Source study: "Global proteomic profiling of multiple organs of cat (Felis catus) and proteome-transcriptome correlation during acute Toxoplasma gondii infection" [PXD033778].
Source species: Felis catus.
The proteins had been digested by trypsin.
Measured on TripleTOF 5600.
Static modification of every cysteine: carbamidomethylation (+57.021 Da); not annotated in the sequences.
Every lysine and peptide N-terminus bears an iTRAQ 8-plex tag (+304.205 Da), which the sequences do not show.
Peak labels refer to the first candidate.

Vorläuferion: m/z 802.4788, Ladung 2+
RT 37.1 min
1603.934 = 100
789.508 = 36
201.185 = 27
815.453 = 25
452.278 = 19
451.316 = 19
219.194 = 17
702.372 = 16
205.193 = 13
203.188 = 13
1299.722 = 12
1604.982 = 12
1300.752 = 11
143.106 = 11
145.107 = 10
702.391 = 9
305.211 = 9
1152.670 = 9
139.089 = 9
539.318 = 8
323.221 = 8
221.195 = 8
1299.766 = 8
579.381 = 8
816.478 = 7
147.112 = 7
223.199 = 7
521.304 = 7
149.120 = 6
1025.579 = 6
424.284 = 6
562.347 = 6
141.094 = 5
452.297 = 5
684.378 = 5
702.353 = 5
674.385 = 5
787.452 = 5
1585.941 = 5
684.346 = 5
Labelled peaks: 451.316 y1 | 579.381 y2 | 789.508 y4 | 1152.670 y7 | 452.278 b1 | 539.318 b2 | 702.372 b3 | 815.453 b4 | 1025.579 b6 | 562.347 y2-17 | 521.304 b2-18 | 424.284 a1 | 674.385 a3 | 305.211 tag ion
Top hit: FSYLPIQK (confidence 99%)
Molecular formula: C63[13C]14H122N16[15N]2O18; Calculated mass: 1602.9595 Da; Share of listed intensity explained: 35%; Bond coverage: 6 of 7; Stretches of unproven order: P5-I6